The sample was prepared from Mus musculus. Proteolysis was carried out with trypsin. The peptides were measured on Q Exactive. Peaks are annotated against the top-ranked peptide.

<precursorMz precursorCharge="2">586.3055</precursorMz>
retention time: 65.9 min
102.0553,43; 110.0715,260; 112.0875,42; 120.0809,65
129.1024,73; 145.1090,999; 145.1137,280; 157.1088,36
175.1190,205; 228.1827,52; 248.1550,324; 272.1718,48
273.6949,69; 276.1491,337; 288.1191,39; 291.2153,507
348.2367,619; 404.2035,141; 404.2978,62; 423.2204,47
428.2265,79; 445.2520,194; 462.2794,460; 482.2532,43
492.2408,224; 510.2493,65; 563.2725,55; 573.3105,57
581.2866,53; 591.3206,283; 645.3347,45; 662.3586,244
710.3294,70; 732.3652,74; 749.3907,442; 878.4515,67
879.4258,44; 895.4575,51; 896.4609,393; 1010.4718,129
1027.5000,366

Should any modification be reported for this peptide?
Yes. The peptide carries the following: an iTRAQ 4-plex tag on the N-terminus and an iTRAQ 4-plex tag on K8.

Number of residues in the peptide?
Length: 8 residues.

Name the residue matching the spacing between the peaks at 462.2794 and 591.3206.
A difference of 129.0412 is observed; it matches glutamate (E), residue mass 129.0426.

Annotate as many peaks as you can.
102.0553	immonium E
120.0809	immonium F
145.1090	cleaved tag
248.1550	a1
276.1491	b1
288.1191	int SAE
291.2153	y1
348.2367	y2
423.2204	b2
445.2520	y3-NH3
462.2794	y3
482.2532	a3
492.2408	b3-H2O
510.2493	b3
563.2725	b4-H2O
573.3105	y4-H2O
581.2866	b4
591.3206	y4
645.3347	y5-NH3
662.3586	y5
710.3294	b5
732.3652	y6-NH3
749.3907	y6
878.4515	y7-H2O
879.4258	y7-NH3
896.4609	y7

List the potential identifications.
[iTRAQ4plex]-MFSAENGK[iTRAQ4plex]
Certainty: near certain
Other candidates: none close

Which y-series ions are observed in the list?
y1, y2, y3, y4, y5, y6 and y7.